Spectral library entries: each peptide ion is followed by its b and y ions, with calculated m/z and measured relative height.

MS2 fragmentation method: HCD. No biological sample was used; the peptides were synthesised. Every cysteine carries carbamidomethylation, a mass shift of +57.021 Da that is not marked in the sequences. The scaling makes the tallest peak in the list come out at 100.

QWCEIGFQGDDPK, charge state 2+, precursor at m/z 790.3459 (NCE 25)
147.11: 2 y1; 244.17: 85 y2; 315.15: 19 b2
359.19: 6 y3; 474.22: 2 y4; 475.18: 7 b3
488.74: 1 y9^2+; 531.24: 20 y5; 604.22: 9 b4
633.28: 8 y11^2+; 659.30: 15 y6; 717.30: 9 b5
726.32: 5 y12^2+; 774.32: 2 b6; 806.37: 14 y7
863.39: 100 y8; 921.39: 2 b7; 976.47: 32 y9
1049.45: 2 b8; 1105.52: 20 y10; 1221.50: 1 b10
1265.55: 31 y11; 1336.53: 8 b11; 1433.58: 1 b12
1451.63: 1 y12

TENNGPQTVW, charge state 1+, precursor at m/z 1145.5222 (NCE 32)
205.10: 20 y1; 345.14: 21 b3; 459.18: 26 b4
516.20: 55 b5; 613.26: 53 b6; 630.32: 100 y5
741.32: 19 b7; 842.36: 22 b8

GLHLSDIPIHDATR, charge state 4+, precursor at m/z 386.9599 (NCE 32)
171.11: 1 b2; 175.12: 11 y1; 231.62: 1 y4^2+
254.65: 1 b5^2+; 270.48: 12 y7^3+; 276.17: 7 y2
300.15: 100 y5^2+; 308.17: 52 b3; 308.18: 52 y8^3+
312.16: 2 b6^2+; 347.20: 37 y3; 356.69: 19 y6^2+
405.22: 40 y7^2+; 421.26: 15 b4; 461.76: 1 y8^2+
462.23: 53 y4; 508.29: 7 b5; 519.27: 1 y9^2+
599.29: 76 y5; 623.31: 44 b6; 635.33: 1 b12^2+
712.37: 16 y6; 736.40: 1 b7; 809.43: 4 y7

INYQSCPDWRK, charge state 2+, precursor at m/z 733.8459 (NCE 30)
147.11: 9 y1; 228.13: 72 b2; 391.20: 24 b3
489.29: 59 y3; 538.75: 7 y8^2+; 620.28: 55 y9^2+
677.30: 45 y10^2+; 701.37: 38 y5; 861.40: 27 y6
948.44: 100 y7; 1076.49: 45 y8; 1239.56: 55 y9

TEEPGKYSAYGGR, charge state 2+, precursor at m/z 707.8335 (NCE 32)
175.12: 3 y1; 231.10: 48 b2; 232.14: 1 y2
289.16: 6 y3; 360.14: 12 b3; 451.23: 8 y8^2+
452.23: 7 y4; 479.74: 8 y9^2+; 514.21: 1 b5
523.26: 8 y5; 528.27: 100 y10^2+; 592.79: 11 y11^2+
610.29: 33 y6; 642.31: 1 b6; 657.31: 3 y12^2+
773.36: 50 y7; 805.37: 2 b7; 901.45: 6 y8
958.47: 18 y9; 1055.53: 66 y10; 1184.57: 10 y11

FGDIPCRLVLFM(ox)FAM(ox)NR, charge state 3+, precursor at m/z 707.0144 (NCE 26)
175.12: 6 y1; 205.10: 5 b2; 289.16: 1 y2
320.12: 44 b3; 401.17: 2 y6^2+; 423.70: 2 b7^2+
433.21: 7 b4; 436.20: 1 y3; 474.71: 6 y7^2+
480.24: 3 b8^2+; 507.23: 6 y4; 529.78: 5 b9^2+
531.25: 1 y8^2+; 586.32: 5 b10^2+; 637.33: 1 y10^2+
654.30: 12 y5; 659.85: 2 b11^2+; 733.37: 2 b12^2+
795.39: 4 y12^2+; 801.34: 7 y6; 843.92: 100 y13^2+
900.46: 6 y14^2+; 948.41: 9 y7; 957.97: 7 y15^2+
986.48: 7 y16^2+; 1058.55: 7 b9; 1061.49: 6 y8
1171.63: 5 b10; 1318.70: 2 b11

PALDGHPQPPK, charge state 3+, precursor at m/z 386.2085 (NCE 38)
147.11: 14 y1; 169.10: 20 b2; 171.11: 1 y3^2+
244.17: 47 y2; 282.18: 2 b3; 283.67: 3 y5^2+
296.15: 4 b6^2+; 341.22: 100 y3; 344.67: 1 b7^2+
352.20: 2 y6^2+; 380.71: 1 y7^2+; 397.21: 4 b4
408.70: 8 b8^2+; 438.22: 2 y8^2+; 454.23: 3 b5
469.28: 1 y4; 494.76: 1 y9^2+; 566.33: 12 y5
591.29: 12 b6; 688.34: 1 b7; 760.41: 2 y7
816.40: 1 b8; 875.44: 3 y8

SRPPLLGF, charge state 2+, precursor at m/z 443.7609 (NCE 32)
166.09: 100 y1; 219.63: 2 b4^2+; 223.11: 71 y2
244.14: 23 b2; 332.71: 2 b6^2+; 336.19: 3 y3
341.19: 10 b3; 361.22: 2 b7^2+; 438.25: 1 b4
546.33: 2 y5; 551.33: 94 b5; 643.38: 14 y6
664.41: 70 b6; 721.44: 47 b7

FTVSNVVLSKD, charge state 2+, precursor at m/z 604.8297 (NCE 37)
134.04: 2 y1; 249.12: 87 b2; 262.14: 70 y2
348.19: 4 b3; 349.17: 100 y3; 435.22: 3 b4
462.26: 85 y4; 549.27: 3 b5; 561.32: 51 y5
648.34: 6 b6; 660.39: 12 y6; 747.40: 1 b7
774.44: 13 y7; 861.47: 47 y8; 960.54: 26 y9
1061.58: 9 y10

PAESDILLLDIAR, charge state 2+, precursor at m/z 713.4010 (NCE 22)
169.10: 59 b2; 175.12: 24 y1; 298.14: 54 b3
359.24: 30 y3; 385.17: 33 b4; 474.27: 77 y4
500.20: 59 b5; 587.35: 83 y5; 613.28: 59 b6
700.44: 100 y6; 726.37: 78 b7; 813.52: 91 y7
839.45: 54 b8; 926.60: 46 y8; 1128.66: 44 y10
1180.65: 41 b11; 1257.70: 53 y11

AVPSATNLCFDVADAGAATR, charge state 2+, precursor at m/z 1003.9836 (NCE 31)
171.11: 4 b2; 175.12: 5 y1; 276.17: 4 y2
347.20: 7 y3; 355.20: 2 b4; 418.24: 4 y4
475.26: 10 y5; 527.28: 2 b6; 546.30: 34 y6
661.33: 12 y7; 732.36: 24 y8; 754.41: 3 b8
831.43: 19 y9; 918.93: 100 y18^2+; 946.46: 25 y10
968.47: 2 y19^2+; 1093.53: 32 y11; 1176.54: 2 b11
1253.56: 69 y12; 1366.64: 24 y13; 1480.68: 20 y14
1581.73: 20 y15; 1652.77: 5 y16; 1739.80: 4 y17
1836.85: 4 y18

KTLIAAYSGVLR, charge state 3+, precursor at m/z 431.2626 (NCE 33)
175.12: 40 y1; 230.15: 3 b2; 266.17: 5 y5^2+
288.20: 23 y2; 343.23: 4 b3; 387.27: 13 y3
444.29: 62 y4; 456.32: 10 b4; 527.36: 22 b5
531.32: 100 y5; 598.39: 33 b6; 694.39: 24 y6
761.46: 6 b7; 765.43: 7 y7; 836.46: 1 y8

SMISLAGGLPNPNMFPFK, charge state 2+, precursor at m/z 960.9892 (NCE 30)
147.11: 3 y1; 219.08: 21 b2; 332.16: 12 b3
391.23: 24 y3; 419.20: 13 b4; 532.28: 3 b5
538.30: 20 y4; 603.32: 3 b6; 669.34: 3 y5
717.36: 10 b8; 830.44: 3 b9; 880.44: 26 y7
994.48: 2 y8; 1091.53: 100 y9; 1204.62: 6 y10
1261.64: 18 y11; 1318.66: 36 y12; 1389.70: 28 y13
1589.81: 3 y15

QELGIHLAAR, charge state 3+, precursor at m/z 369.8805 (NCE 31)
175.12: 17 y1; 215.64: 1 y4^2+; 246.16: 7 y2
258.11: 2 b2; 284.17: 100 y5^2+; 317.19: 53 y3
340.71: 7 y6^2+; 369.22: 40 y7^2+; 371.19: 1 b3
396.22: 1 b7^2+; 425.77: 15 y8^2+; 428.21: 1 b4
430.28: 90 y4; 490.29: 1 y9^2+; 567.34: 38 y5
680.42: 2 y6; 737.44: 7 y7